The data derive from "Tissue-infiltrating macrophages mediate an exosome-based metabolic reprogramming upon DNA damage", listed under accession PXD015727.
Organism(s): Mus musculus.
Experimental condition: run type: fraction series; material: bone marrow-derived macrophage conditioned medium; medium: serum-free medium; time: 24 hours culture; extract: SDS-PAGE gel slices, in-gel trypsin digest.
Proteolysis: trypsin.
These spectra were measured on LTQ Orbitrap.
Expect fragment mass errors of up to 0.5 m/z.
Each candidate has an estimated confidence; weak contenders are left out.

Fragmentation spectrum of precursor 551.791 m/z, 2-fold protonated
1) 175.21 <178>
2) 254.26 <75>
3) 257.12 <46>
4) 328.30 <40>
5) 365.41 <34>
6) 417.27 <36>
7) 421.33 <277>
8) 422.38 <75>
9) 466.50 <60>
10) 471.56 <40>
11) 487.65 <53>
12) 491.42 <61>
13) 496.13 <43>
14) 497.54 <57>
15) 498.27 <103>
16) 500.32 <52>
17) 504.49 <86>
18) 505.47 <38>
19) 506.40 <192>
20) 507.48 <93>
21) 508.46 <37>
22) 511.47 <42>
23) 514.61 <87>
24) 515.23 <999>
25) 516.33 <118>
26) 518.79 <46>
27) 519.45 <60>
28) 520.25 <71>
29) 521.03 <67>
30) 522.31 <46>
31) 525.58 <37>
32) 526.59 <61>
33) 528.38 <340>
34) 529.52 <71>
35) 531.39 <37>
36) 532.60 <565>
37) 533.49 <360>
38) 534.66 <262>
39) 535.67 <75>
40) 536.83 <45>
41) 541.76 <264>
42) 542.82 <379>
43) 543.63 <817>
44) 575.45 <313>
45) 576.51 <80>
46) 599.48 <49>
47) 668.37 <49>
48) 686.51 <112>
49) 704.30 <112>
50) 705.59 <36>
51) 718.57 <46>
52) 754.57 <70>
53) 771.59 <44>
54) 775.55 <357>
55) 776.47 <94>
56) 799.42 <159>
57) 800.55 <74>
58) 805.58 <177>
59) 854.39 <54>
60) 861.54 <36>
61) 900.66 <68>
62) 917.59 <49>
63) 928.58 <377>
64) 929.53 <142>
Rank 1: (+57.02)-NRAEASLER (confidence 70%); else other (confidence 30%)
Marked peaks: 175.21 y1, 417.27 y3, 504.49 y4, 575.45 y5, 775.55 y7, 466.50 y8++, 328.30 b2, 528.38 b4, 599.48 b5, 799.42 b7, 928.58 b8, 668.37 b6-H2O, 686.51 b6 or y6-H2O, 542.82 precursor-H2O++, 505.47 y4 iso1, 529.52 b4 iso1, 576.51 y5 iso1, 776.47 y7 iso1, 800.55 b7 iso1, 929.53 b8 iso1